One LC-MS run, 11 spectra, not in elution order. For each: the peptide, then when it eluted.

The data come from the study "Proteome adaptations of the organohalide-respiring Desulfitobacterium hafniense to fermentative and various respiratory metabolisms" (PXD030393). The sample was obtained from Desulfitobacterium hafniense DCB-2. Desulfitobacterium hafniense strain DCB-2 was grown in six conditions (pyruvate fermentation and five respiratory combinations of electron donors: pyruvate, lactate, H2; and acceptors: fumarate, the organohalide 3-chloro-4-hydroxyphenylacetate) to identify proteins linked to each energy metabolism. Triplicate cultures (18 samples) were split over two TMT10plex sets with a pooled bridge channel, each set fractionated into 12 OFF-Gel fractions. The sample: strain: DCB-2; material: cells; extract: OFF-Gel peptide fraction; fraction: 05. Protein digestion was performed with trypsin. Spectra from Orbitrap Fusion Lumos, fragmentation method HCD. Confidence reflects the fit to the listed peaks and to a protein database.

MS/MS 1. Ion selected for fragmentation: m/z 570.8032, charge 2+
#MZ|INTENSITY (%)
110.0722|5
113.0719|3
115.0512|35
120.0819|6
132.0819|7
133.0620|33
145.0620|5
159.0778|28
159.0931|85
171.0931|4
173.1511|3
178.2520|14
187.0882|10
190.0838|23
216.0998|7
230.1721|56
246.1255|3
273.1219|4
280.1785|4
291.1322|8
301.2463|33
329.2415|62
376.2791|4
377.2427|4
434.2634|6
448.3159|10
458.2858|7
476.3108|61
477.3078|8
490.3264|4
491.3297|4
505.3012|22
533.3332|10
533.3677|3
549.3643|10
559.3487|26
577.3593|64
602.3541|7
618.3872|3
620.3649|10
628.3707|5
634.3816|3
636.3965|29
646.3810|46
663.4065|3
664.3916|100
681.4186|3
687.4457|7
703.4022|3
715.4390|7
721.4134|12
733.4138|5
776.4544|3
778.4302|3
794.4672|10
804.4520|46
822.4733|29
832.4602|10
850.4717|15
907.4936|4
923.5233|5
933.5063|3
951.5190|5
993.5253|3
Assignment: (+229.16)-VFTSWTGGG 99%
Annotated peaks: y2-H2O+ = 115.0512, F immonium = 120.0819, y2+ = 133.0620, int TG = 159.0778, W immonium = 159.0931, y3+ = 190.0838, int TGG = 216.0998, tag ion = 230.1721, y4-H2O+ = 273.1219, y4+ = 291.1322, a1+ = 301.2463, b1+ = 329.2415, a2+ = 448.3159, b2+ = 476.3108, a3+ = 549.3643, b3-H2O+ = 559.3487, b3+ = 577.3593, a4+ = 636.3965, b4-H2O+ = 646.3810, b4+ = 664.3916, a5+ = 822.4733, b5-H2O+ = 832.4602, b5+ = 850.4717, a6+ = 923.5233, b6-H2O+ = 933.5063, b6+ = 951.5190
RT (min): 100.6

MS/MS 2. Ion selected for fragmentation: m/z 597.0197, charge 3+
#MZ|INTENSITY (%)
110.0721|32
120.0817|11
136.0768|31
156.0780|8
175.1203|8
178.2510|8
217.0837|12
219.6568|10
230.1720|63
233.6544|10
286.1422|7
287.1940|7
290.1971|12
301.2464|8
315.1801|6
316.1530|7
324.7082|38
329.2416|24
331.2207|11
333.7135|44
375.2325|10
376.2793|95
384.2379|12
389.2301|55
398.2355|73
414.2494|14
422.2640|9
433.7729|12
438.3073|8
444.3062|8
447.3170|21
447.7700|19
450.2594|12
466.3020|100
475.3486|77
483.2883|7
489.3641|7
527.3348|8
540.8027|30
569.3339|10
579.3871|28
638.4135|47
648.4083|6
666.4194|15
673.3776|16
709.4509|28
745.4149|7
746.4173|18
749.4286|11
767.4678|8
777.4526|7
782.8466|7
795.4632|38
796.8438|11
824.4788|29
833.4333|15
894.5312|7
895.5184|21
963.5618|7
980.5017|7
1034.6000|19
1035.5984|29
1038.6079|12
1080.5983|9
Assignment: (+229.16)-VHISEVADAYVK(+229.16) 99%
Annotated peaks: H immonium = 110.0721, Y immonium = 136.0768, int SE = 217.0837, tag ion = 230.1720, b2++ = 233.6544, int VAD = 286.1422, b3++ = 290.1971, a1+ = 301.2464, int SEV = 316.1530, b4-H2O++ = 324.7082, b1+ = 329.2416, b4++ = 333.7135, y1+ = 376.2793, b5-H2O++ = 389.2301, b5++ = 398.2355, a2+ = 438.3073, b6++ = 447.7700, b2+ = 466.3020, y2+ = 475.3486, b7++ = 483.2883, b8++ = 540.8027, b3+ = 579.3871, y3+ = 638.4135, b4-H2O+ = 648.4083, b4+ = 666.4194, y4+ = 709.4509, a5+ = 767.4678, b5-H2O+ = 777.4526, b5+ = 795.4632, y5+ = 824.4788, b6+ = 894.5312, y6+ = 895.5184, b8+ = 1080.5983
RT (min): 82.2

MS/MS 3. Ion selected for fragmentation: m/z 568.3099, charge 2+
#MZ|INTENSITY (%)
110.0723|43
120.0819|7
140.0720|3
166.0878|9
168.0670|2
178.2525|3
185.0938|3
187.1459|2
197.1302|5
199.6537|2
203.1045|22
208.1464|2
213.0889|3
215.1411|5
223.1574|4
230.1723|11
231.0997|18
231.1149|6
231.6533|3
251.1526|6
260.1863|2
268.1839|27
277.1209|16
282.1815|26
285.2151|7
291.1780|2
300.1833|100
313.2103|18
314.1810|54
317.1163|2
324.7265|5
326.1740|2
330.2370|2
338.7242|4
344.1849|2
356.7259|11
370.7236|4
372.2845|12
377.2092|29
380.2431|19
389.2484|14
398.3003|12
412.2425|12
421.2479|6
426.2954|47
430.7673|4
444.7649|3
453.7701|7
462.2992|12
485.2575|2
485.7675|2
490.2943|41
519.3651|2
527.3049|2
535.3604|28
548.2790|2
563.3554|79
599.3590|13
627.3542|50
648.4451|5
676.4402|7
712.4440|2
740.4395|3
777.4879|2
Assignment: (+229.16)-M(+15.99)IHITEF 99%
Annotated peaks: H immonium = 110.0723, F immonium = 120.0819, y1+ = 166.0878, tag ion = 230.1723, y2-H2O+ = 277.1209, int ITE-H2O = 326.1740, int ITE = 344.1849, b4++ = 370.7236, b1+ = 377.2092, b5-H2O++ = 412.2425, b5++ = 421.2479, b2-CH4SO+ = 426.2954, a2+ = 462.2992, b6++ = 485.7675, b2+ = 490.2943, b3-CH4SO+ = 563.3554, a3+ = 599.3590, b3+ = 627.3542, b4-CH4SO+ = 676.4402, a4+ = 712.4440, b4+ = 740.4395, b5-CH4SO+ = 777.4879
RT (min): 86.1

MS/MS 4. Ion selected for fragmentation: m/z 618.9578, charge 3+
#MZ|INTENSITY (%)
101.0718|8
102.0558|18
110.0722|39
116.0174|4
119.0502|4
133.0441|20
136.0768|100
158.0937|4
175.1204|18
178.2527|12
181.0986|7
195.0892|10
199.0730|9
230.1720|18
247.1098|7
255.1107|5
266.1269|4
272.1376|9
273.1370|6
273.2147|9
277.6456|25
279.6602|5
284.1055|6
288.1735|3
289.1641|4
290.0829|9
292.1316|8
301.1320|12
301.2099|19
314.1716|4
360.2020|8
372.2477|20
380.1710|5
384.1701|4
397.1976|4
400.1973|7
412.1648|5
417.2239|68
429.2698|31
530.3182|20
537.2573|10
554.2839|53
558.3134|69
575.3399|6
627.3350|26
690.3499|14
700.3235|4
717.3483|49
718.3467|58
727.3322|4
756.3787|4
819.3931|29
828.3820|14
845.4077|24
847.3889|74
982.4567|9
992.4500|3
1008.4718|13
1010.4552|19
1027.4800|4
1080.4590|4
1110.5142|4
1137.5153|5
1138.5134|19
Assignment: (+229.16)-AAGEC(+57.02)EYQYHGANR 99%
Annotated peaks: Q immonium = 101.0718, E immonium = 102.0558, H immonium = 110.0722, C(cam) immonium = 133.0441, Y immonium = 136.0768, y1-NH3+ = 158.0937, y1+ = 175.1204, int HG = 195.0892, tag ion = 230.1720, int HGA = 266.1269, y2-NH3+ = 272.1376, int YH-CO = 273.1370, a1+ = 273.2147, y5++ = 277.6456, y2+ = 289.1641, int EC(+57.02) = 290.0829, int YQ = 292.1316, int YH = 301.1320, b1+ = 301.2099, y3+ = 360.2020, b2+ = 372.2477, int HGAN = 380.1710, y4-NH3+ = 400.1973, y4+ = 417.2239, b3+ = 429.2698, a4+ = 530.3182, y5-NH3+ = 537.2573, y5+ = 554.2839, b4+ = 558.3134, a5+ = 690.3499, y6+ = 717.3483, b5+ = 718.3467, a6+ = 819.3931, y7-NH3+ = 828.3820, y7+ = 845.4077, b6+ = 847.3889, a7+ = 982.4567, b7-H2O+ = 992.4500, y8+ = 1008.4718, b7+ = 1010.4552, a8+ = 1110.5142, y9+ = 1137.5153, b8+ = 1138.5134
RT (min): 49.5

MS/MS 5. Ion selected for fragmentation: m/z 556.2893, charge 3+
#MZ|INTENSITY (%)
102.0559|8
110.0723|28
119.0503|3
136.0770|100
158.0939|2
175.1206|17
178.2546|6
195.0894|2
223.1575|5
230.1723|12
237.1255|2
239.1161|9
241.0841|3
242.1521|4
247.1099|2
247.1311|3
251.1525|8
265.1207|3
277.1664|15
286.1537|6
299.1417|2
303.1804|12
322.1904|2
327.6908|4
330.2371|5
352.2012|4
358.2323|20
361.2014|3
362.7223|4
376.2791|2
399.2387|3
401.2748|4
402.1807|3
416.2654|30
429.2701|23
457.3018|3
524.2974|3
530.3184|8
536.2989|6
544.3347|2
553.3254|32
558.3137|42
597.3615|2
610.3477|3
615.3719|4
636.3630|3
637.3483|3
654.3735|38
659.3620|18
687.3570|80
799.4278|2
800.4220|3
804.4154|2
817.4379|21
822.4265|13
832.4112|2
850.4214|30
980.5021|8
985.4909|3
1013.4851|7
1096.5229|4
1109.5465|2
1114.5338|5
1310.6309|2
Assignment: (+229.16)-QAEEYYTHLQR 99%
Annotated peaks: E immonium = 102.0559, H immonium = 110.0723, Y immonium = 136.0770, y1-NH3+ = 158.0939, y1+ = 175.1206, int HL-CO = 223.1575, tag ion = 230.1723, int YT-CO = 237.1255, int TH = 239.1161, int LQ = 242.1521, int YT-H2O = 247.1099, int HL = 251.1525, int YT = 265.1207, y4++ = 277.1664, y2-NH3+ = 286.1537, y2+ = 303.1804, y5++ = 327.6908, a1+ = 330.2371, int THL = 352.2012, b1+ = 358.2323, y3-NH3+ = 399.2387, a2+ = 401.2748, int YTH = 402.1807, y3+ = 416.2654, b2+ = 429.2701, a3+ = 530.3184, y4-NH3+ = 536.2989, y4+ = 553.3254, b3+ = 558.3137, y5-H2O+ = 636.3630, y5-NH3+ = 637.3483, y5+ = 654.3735, a4+ = 659.3620, b4+ = 687.3570, y6-H2O+ = 799.4278, y6+ = 817.4379, a5+ = 822.4265, b5-H2O+ = 832.4112, b5+ = 850.4214, y7+ = 980.5021, a6+ = 985.4909, b6+ = 1013.4851, b7-H2O+ = 1096.5229, y8+ = 1109.5465, b7+ = 1114.5338
RT (min): 62.7

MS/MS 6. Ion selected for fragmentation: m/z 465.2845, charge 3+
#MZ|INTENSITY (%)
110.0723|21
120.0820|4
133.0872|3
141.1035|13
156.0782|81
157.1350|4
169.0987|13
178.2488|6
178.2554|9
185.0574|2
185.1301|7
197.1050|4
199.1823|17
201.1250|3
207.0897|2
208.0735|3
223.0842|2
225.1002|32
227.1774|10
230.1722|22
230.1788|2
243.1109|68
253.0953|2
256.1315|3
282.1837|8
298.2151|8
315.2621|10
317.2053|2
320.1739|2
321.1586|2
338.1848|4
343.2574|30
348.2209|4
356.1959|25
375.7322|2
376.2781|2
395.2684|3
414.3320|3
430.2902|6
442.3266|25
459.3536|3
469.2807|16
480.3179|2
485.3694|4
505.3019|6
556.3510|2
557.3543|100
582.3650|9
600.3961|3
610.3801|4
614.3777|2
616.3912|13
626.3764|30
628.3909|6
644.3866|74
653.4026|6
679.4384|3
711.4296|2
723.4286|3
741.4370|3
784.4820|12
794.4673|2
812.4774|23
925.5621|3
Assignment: (+229.16)-LVDSPAIILSH 99%
Annotated peaks: H immonium = 110.0723, int PA-CO = 141.1035, y1+ = 156.0782, int AI-CO = 157.1350, int PA = 169.0987, int AI = 185.1301, int II-CO = 199.1823, int LS = 201.1250, y2-H2O+ = 225.1002, int II = 227.1774, tag ion = 230.1722, y2+ = 243.1109, int SPA = 256.1315, int PAI = 282.1837, int AII = 298.2151, a1+ = 315.2621, y3-H2O+ = 338.1848, b1+ = 343.2574, y3+ = 356.1959, y7++ = 375.7322, int PAII = 395.2684, a2+ = 414.3320, b2+ = 442.3266, y4+ = 469.2807, b3+ = 557.3543, y5+ = 582.3650, a4+ = 616.3912, b4-H2O+ = 626.3764, b4+ = 644.3866, y6+ = 653.4026, b5-H2O+ = 723.4286, b5+ = 741.4370, a6+ = 784.4820, b6-H2O+ = 794.4673, b6+ = 812.4774, b7+ = 925.5621
RT (min): 101.4

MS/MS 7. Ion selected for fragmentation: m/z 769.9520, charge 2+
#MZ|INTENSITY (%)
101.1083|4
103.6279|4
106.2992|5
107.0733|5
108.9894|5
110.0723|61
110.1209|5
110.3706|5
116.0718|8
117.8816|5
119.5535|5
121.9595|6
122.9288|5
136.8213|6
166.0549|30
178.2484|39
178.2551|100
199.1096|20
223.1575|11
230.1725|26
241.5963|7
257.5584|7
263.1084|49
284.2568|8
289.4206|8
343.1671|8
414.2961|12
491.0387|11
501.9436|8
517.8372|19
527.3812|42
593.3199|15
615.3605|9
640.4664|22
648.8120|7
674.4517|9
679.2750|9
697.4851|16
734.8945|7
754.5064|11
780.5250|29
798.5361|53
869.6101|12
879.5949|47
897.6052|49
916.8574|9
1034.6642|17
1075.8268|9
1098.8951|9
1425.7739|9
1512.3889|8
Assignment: (+229.16)-LAIIGTVHIEPM(+15.99) 90%; alternatively (+229.16)-LAIIGTVHIEP(+15.99)M 10%
Annotated peaks under the best match: H immonium = 110.0723, y1+ = 166.0549, y2-CH4SO+ = 199.1096, tag ion = 230.1725, y2+ = 263.1084, b2+ = 414.2961, b8++ = 517.8372, b3+ = 527.3812, b4+ = 640.4664, b5+ = 697.4851, b6-H2O+ = 780.5250, b6+ = 798.5361, a7+ = 869.6101, b7-H2O+ = 879.5949, b7+ = 897.6052, b8+ = 1034.6642
RT (min): 104.2

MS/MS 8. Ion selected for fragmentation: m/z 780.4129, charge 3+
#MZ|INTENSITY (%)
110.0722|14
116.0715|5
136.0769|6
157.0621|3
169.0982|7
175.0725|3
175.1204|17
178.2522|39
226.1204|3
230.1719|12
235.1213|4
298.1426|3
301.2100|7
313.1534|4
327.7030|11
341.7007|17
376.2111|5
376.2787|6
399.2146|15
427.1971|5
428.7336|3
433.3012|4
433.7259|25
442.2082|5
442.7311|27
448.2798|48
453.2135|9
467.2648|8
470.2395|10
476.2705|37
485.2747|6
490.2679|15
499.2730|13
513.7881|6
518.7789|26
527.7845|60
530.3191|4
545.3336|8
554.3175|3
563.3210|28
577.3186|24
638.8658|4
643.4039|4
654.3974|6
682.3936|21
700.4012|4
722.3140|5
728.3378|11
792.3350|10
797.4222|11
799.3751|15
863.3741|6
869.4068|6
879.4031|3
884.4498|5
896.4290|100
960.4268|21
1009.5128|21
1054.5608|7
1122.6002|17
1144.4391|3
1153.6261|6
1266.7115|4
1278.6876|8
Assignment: (+229.16)-AFPHN(+0.98)SIGVILPAGSNPM(+15.99)DR 95%
Annotated peaks: H immonium = 110.0722, int PA = 169.0982, y1+ = 175.1204, int PAG = 226.1204, tag ion = 230.1719, int PH = 235.1213, b1+ = 301.2100, int PAGS = 313.1534, b4++ = 341.7007, b5++ = 399.2146, int PAGSN = 427.1971, b6-H2O++ = 433.7259, b6++ = 442.7311, b2+ = 448.2798, int HN(+0.98)SI = 453.2135, y4-CH4SO+ = 470.2395, b7-H2O++ = 490.2679, b7++ = 499.2730, b8-H2O++ = 518.7789, b8++ = 527.7845, b3+ = 545.3336, b9++ = 577.3186, a4+ = 654.3974, b4+ = 682.3936, y7-CH4SO+ = 728.3378, y7+ = 792.3350, b5+ = 797.4222, y8-CH4SO+ = 799.3751, y8+ = 863.3741, b6+ = 884.4498, y9-CH4SO+ = 896.4290, y9+ = 960.4268, y10-CH4SO+ = 1009.5128, b8+ = 1054.5608, y11-CH4SO+ = 1122.6002, b9+ = 1153.6261, b10+ = 1266.7115, y13-CH4SO+ = 1278.6876
RT (min): 93.9

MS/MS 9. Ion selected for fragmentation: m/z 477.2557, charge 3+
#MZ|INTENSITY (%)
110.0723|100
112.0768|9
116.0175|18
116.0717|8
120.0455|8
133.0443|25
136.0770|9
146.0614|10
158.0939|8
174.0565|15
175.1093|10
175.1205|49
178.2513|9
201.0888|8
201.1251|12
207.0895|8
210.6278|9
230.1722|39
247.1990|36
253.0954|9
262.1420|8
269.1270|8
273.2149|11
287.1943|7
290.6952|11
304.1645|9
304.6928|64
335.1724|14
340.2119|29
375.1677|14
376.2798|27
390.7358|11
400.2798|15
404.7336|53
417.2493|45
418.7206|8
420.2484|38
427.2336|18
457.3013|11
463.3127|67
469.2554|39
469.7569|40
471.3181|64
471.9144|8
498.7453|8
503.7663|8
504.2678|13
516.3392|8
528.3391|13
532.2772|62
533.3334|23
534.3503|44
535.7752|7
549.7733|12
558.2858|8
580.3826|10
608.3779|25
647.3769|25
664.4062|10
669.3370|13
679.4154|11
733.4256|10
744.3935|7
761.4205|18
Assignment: (+229.16)-W(+3.99)LNNHDLER 90%
Annotated peaks: H immonium = 110.0723, y1-NH3+ = 158.0939, y1+ = 175.1205, tag ion = 230.1722, y2+ = 304.1645, y5++ = 335.1724, y3+ = 417.2493, b1+ = 420.2484, b6-NH3++ = 498.7453, y4+ = 532.2772, b2+ = 533.3334, b3+ = 647.3769, y5+ = 669.3370, a4+ = 733.4256, b4-NH3+ = 744.3935, b4+ = 761.4205
RT (min): 65.8

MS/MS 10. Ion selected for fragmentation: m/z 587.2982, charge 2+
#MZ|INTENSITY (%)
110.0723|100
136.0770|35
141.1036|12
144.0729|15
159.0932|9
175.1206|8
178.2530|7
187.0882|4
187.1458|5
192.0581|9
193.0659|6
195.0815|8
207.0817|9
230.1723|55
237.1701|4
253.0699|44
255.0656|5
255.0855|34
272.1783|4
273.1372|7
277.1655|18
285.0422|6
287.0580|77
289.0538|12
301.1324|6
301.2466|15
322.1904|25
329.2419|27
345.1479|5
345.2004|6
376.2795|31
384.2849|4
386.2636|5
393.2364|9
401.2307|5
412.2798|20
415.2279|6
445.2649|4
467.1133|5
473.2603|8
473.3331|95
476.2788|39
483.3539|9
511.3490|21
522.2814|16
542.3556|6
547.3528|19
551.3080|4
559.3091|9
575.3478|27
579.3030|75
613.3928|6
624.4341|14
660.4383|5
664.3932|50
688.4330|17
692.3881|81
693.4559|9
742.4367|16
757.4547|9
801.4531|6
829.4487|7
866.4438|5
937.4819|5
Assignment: (+229.16)-YEGIHYY 85%
Annotated peaks: H immonium = 110.0723, Y immonium = 136.0770, tag ion = 230.1723, y2+ = 345.1479, b1+ = 393.2364, b5++ = 415.2279, b2+ = 522.2814, a3+ = 551.3080, b3+ = 579.3030, a4+ = 664.3932, b4+ = 692.3881, a5+ = 801.4531, b5+ = 829.4487
RT (min): 74.9

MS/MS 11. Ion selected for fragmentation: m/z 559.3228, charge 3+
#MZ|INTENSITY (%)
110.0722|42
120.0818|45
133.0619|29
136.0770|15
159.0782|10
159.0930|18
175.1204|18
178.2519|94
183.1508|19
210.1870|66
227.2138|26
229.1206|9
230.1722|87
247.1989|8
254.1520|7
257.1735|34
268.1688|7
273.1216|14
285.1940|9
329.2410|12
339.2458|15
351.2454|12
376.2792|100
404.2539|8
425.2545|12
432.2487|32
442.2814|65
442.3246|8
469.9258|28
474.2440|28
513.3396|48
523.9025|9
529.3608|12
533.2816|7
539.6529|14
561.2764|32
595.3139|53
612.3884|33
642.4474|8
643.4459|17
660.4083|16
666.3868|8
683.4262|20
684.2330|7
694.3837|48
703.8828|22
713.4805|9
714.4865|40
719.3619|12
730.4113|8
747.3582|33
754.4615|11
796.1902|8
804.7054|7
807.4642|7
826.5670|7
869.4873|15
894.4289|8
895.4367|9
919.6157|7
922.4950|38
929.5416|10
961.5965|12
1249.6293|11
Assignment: (+229.16)-W(+15.99)YVIDAAGLPLGR 90%
Annotated peaks: Y immonium = 136.0770, W immonium = 159.0930, y1+ = 175.1204, tag ion = 230.1722, int GLP = 268.1688, a1+ = 404.2539, y4-NH3+ = 425.2545, b1+ = 432.2487, y4+ = 442.2814, b2+ = 595.3139, y6+ = 612.3884, a3+ = 666.3868, y7+ = 683.4262, b3+ = 694.3837, y8+ = 754.4615, b4+ = 807.4642, y9+ = 869.4873, b5+ = 922.4950
RT (min): 110.6